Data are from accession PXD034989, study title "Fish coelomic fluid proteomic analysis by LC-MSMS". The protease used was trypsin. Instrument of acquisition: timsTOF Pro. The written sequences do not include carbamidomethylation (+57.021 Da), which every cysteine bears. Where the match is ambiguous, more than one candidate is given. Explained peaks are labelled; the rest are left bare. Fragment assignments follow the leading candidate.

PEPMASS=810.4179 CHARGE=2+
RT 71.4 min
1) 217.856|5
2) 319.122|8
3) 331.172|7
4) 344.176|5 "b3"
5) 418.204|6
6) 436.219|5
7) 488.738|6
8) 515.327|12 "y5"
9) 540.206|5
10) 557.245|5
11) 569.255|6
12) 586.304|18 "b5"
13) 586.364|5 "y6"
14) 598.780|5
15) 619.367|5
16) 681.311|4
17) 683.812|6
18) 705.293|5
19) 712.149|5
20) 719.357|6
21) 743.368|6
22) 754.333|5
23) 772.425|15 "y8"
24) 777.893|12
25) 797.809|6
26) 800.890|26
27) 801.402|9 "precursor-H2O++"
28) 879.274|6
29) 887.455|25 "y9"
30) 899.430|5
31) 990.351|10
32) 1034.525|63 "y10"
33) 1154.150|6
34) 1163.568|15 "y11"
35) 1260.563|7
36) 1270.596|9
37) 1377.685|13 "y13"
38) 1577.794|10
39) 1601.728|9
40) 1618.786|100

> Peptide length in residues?
15 amino acid residues.

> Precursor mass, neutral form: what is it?
1618.821 Da = 2 × (m/z − 1.00728).

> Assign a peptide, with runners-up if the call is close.
IETIEFDEGAGAVLR - very strong